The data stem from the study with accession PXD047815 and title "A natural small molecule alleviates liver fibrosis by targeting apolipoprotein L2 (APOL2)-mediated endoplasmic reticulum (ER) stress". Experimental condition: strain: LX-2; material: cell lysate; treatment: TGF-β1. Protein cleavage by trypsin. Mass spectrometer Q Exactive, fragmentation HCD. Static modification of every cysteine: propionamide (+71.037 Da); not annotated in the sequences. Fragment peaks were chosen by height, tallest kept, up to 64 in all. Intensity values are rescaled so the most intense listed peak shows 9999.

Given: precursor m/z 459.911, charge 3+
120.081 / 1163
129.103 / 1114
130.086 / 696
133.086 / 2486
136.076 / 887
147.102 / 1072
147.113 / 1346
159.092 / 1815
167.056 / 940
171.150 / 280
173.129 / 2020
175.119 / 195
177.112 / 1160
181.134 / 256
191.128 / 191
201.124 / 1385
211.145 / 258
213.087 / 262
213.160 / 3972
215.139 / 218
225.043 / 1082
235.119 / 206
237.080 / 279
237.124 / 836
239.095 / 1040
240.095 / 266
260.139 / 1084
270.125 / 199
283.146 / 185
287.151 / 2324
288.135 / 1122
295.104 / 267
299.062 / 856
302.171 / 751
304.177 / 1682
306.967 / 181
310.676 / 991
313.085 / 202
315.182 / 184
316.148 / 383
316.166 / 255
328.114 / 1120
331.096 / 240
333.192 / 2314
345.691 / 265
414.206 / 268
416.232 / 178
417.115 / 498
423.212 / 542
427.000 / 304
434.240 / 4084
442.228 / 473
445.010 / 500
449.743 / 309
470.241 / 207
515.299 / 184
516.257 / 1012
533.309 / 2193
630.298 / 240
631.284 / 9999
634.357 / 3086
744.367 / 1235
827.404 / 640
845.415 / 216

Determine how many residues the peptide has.
11 amino acid residues.

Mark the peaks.
b5+ 631.284 | y3+ 434.240 | y5+ 634.357 | b2-NH3+ 287.151 | y2+ 333.192 | y4+ 533.309 | internal TV-CO 173.129 | W immonium 159.092 | b2+ 304.177 | internal TV 201.124 | y1+ 147.113 | b6+ 744.367 | F immonium 120.081 | internal TW 288.135 | internal PDD 328.114 | y1-H2O+ 129.103 | internal TW-CO 260.139 | b4+ 516.257 | internal TVT 302.171 | y1-NH3+ 130.086 | b7-H2O+ 827.404 | b7++ 423.212 | b5++ 316.148 | b7-H2O++ 414.206 | internal PD 213.087 | y2-NH3+ 316.166 | internal IT 215.139 | b7+ 845.415 | internal TW-H2O 270.125 | y2-H2O+ 315.182 | y4-H2O+ 515.299 | y3-H2O+ 416.232

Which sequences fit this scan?
FRPDDITVTWK
Reliability: secure, 99%

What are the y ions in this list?
y1, y2, y3, y4 and y5.

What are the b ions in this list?
b2, b4, b5, b6 and b7.

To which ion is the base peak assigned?
The m/z 631.284 peak is b5+, meaning the first 5 residues (FRPDD), charge 1+.